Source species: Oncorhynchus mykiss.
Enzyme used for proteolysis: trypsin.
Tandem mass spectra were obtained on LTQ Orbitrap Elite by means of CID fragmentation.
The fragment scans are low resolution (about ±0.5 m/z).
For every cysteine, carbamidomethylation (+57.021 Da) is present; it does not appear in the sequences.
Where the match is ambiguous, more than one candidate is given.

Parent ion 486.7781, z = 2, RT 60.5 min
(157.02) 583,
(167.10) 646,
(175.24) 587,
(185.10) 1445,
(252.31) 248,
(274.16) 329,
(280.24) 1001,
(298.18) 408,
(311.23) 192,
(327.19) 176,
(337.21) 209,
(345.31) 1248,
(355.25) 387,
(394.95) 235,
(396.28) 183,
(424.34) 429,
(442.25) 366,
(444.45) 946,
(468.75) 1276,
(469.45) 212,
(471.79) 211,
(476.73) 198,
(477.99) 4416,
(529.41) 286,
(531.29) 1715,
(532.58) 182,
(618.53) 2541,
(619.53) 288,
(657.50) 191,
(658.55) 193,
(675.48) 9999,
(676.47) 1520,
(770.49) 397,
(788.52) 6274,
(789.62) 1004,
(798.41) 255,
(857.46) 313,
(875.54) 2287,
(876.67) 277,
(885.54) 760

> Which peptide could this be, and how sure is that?
PSIGSSVAVR, probability 0.99

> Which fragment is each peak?
y(7) = 675.48, y(8) = 788.52, parent-H2O^2+ = 477.99, y(6) = 618.53, y(9) = 875.54, y(5) = 531.29, y(7) iso1 = 676.47, b(2) = 185.10, y(3) = 345.31, y(8) iso1 = 789.62, b(3)-H2O = 280.24, y(4) = 444.45, b(2)-H2O = 167.10, y(1) = 175.24, b(5)-H2O = 424.34, b(3) = 298.18, b(4) = 355.25, b(5) = 442.25, y(2) = 274.16, y(9)-H2O = 857.46, y(6) iso1 = 619.53, b(6) = 529.41, y(9) iso1 = 876.67, b(9) = 798.41, y(8)^2+ = 394.95, b(4)-H2O = 337.21, y(7)-H2O = 657.50

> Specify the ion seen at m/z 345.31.
m/z 345.31 is identified as y(3), representing the last 3 residues (AVR), charge 1+.